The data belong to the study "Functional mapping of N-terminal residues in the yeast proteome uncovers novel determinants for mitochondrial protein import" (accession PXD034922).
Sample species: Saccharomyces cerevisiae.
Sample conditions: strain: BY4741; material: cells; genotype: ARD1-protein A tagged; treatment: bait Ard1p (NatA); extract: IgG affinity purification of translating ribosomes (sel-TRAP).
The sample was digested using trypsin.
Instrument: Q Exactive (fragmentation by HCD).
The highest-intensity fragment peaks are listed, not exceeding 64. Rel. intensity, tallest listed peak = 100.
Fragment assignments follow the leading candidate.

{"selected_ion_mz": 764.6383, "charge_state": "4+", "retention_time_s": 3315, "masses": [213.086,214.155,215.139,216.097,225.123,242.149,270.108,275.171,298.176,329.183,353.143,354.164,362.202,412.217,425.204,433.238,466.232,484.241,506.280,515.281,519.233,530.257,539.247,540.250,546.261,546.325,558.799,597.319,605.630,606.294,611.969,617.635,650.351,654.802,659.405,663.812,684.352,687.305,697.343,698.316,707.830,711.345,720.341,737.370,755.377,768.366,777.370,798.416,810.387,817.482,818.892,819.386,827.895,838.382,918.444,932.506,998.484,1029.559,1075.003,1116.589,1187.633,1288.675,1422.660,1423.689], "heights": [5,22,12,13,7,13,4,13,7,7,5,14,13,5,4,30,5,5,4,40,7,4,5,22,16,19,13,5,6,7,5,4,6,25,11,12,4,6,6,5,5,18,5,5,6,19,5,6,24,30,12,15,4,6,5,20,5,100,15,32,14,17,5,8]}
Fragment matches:
| m/z | ion |
|---|---|
| 275.171 | y3 +AGK |
| 362.202 | y4 +S |
| 433.238 | y5 +A |
| 546.325 | y6 +I |
| 659.405 | y7 +L |
| 817.482 | y9 +GT |
| 932.506 | y10 +D |
| 1029.559 | y11 +P |
| 515.281 | y11^2+ |
| 1116.589 | y12 +S |
| 558.799 | y12^2+ |
| 1187.633 | y13 +A |
| 1288.675 | y14 +T |
| 242.149 | b2 +QI |
| 663.812 | b12^2+ |
| 720.341 | b13^2+ +I |
| 777.370 | b14^2+ +N |
| 827.895 | b15^2+ +T |
| 506.280 | y11-H2O^2+ |
| 225.123 | b2-NH3 |
| 354.164 | b3-NH3 |
| 425.204 | b4-NH3 |
| 539.247 | b5-H2O |
| 687.305 | b6-NH3 |
| 654.802 | b12-H2O^2+ |
| 1422.660 | b13-NH3 |
| 711.345 | b13-H2O^2+ |
| 768.366 | b14-H2O^2+ |
| 818.892 | b15-H2O^2+ |
| 819.386 | b15-NH3^2+ |
| 214.155 | a2 |
| 213.086 | int(PD) |
| 215.139 | int(TL) |
| 216.097 | int(NT) |
| 270.108 | int(PDG) |
| 329.183 | int(INT) |
| 484.241 | int(PDGTL) |
Suggested sequence: QIEADFIGHNSNINTLTASPDGTLIASAGK
Conf.: 0.99
PTMs: none
Calculated monoisotopic mass: 3054.5258 Da
Error: -0.6 ppm
Intensity explained: 74%
Backbone bonds with an ion: 16 of 29
Residues the ladder does not order: Q1-I2, E3-N12, G22-T23, A28-K30